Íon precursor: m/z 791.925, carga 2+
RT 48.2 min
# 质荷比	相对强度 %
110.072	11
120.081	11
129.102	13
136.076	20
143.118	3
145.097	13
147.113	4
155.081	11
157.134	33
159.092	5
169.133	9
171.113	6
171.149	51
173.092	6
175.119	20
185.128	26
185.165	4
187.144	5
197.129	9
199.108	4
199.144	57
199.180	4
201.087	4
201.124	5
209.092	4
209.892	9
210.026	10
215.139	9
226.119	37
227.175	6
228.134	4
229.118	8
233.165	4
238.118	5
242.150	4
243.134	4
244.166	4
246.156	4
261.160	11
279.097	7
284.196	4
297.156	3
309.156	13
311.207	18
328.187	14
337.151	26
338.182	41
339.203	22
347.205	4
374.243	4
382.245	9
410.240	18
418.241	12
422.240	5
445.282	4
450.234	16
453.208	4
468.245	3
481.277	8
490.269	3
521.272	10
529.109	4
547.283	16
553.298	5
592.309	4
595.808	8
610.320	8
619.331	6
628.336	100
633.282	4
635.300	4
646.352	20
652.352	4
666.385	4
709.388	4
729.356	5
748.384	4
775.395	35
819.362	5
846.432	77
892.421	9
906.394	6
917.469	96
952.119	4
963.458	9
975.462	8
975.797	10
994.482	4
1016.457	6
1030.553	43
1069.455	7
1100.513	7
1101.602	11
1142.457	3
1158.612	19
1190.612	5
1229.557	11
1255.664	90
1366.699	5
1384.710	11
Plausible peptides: {"VVEPGALAAEVEATAR": "99%"}
Modifications: none; Calculated mass: 1581.8362 Da; Share of listed intensity explained: 65%; Bond coverage: 13 of 15; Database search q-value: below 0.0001; Protein match: Enoyl-CoA hydratase/isomerase (H16_A2979, Q0K7G6); Residues: 183-198; Protein's organism: Cupriavidus necator; Order not fixed by the main ion series: G5-A6
Marked peaks: 145.097 int. AT-CO | 155.081 int. PG | 157.134 int. AL-CO | 171.149 a2 | 173.092 int. AT | 175.119 y1 | 185.128 int. AL | 199.144 b2 | 201.087 int. AE | 201.124 int. VE-CO | 226.119 int. PGA | 229.118 int. VE | 242.150 int. GAL | 246.156 y2 | 328.187 b3 | 339.203 int. PGAL | 347.205 y3 | 410.240 int. PGALA | 418.241 y4 | 450.234 y9-H2O 2+ | 481.277 int. PGALAA | 547.283 y5 | 553.298 b6 | 619.331 y13-H2O 2+ | 628.336 y13 2+ | 646.352 y6 | 666.385 b7 | 775.395 y7 | 846.432 y8 | 917.469 y9 | 1030.553 y10 | 1158.612 y12 | 1255.664 y13 | 1366.699 y14-H2O | 1384.710 y14

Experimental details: The sample was taken from Cupriavidus necator H16. Cleaved with trypsin. Tandem mass spectra were obtained on Q Exactive HF by means of HCD fragmentation.